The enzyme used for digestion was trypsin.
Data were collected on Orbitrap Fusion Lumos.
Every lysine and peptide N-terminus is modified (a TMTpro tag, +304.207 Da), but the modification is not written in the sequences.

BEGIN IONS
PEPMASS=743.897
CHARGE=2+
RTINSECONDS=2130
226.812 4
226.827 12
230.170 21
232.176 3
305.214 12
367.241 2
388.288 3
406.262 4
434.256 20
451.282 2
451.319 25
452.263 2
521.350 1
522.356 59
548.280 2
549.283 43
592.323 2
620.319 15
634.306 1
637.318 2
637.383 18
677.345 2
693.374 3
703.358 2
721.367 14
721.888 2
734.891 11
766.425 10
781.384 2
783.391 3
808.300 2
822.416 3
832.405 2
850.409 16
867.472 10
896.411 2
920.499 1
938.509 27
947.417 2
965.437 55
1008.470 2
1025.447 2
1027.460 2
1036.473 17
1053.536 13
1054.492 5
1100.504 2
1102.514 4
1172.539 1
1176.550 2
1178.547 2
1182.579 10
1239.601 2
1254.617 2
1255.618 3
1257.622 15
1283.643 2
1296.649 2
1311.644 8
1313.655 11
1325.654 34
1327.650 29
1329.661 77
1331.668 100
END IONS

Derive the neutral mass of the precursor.
Subtract 1.00728 from the m/z and multiply the result by 2: 1485.779 Da.

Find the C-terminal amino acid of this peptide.
Lysine, i.e. K.

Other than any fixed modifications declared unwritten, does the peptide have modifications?
Negative.

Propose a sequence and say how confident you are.
* EDATEDAK	99%

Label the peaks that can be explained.
451.319 -> y_1 +K; 522.356 -> y_2 +A; 637.383 -> y_3 +D; 766.425 -> y_4 +E; 867.472 -> y_5 +T; 938.509 -> y_6 +A; 1053.536 -> y_7 +D; 434.256 -> b_1 +E; 549.283 -> b_2 +D; 620.319 -> b_3 +A; 721.367 -> b_4 +T; 850.409 -> b_5 +E; 965.437 -> b_6 +D; 1036.473 -> b_7 +A; 920.499 -> y_6-H2O; 703.358 -> b_4-H2O; 832.405 -> b_5-H2O; 947.417 -> b_6-H2O; 406.262 -> a_1; 592.323 -> a_3; 693.374 -> a_4; 822.416 -> a_5; 734.891 -> prec-H2O^2; 305.214 -> whole tag

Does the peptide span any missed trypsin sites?
Missed sites: 0.

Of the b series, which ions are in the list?
b1, b2, b3, b4, b5, b6 and b7.